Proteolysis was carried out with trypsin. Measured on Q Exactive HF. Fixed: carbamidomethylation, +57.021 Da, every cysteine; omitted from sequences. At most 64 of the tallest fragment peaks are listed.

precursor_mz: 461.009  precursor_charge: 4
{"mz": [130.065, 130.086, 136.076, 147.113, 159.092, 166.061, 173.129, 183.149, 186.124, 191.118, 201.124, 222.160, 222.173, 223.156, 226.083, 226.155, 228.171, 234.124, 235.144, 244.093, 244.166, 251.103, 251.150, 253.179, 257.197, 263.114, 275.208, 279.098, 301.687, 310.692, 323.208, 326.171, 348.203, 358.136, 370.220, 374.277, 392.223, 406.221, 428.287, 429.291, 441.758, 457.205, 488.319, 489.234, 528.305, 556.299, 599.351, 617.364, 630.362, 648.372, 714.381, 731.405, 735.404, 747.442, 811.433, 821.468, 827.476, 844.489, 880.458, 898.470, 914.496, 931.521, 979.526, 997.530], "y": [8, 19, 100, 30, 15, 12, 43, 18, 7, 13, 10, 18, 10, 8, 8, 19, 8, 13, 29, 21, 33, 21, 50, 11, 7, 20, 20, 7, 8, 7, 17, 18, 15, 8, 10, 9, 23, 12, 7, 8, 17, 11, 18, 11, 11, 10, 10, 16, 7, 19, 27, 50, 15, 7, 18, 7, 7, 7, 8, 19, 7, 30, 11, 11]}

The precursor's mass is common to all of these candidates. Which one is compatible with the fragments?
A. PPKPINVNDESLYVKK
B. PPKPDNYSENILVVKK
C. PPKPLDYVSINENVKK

Option C: PPKPLDYVSINENVKK.

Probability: 99%
Marked peaks: 147.113: y1, 275.208: y2, 374.277: y3, 488.319: y4, 617.364: y5, 731.405: y6, 844.489: y7, 931.521: y8, 323.208: b3, 648.372: b6, 811.433: b7, 406.221: b7 2+, 997.530: b9, 130.086: y1-NH3, 257.197: y2-H2O, 599.351: y5-H2O, 714.381: y6-NH3, 914.496: y8-NH3, 630.362: b6-H2O, 979.526: b9-H2O, 173.129: SI-CO internal, 201.124: SI internal, 226.083: NE-H2O internal, 226.155: PK internal, 228.171: VK internal, 244.093: NE internal, 251.103: DY-CO internal, 279.098: DY internal, 326.171: PLD internal, 358.136: NEN internal, 457.205: NENV internal, 489.234: PLDY internal, 136.076: imm Y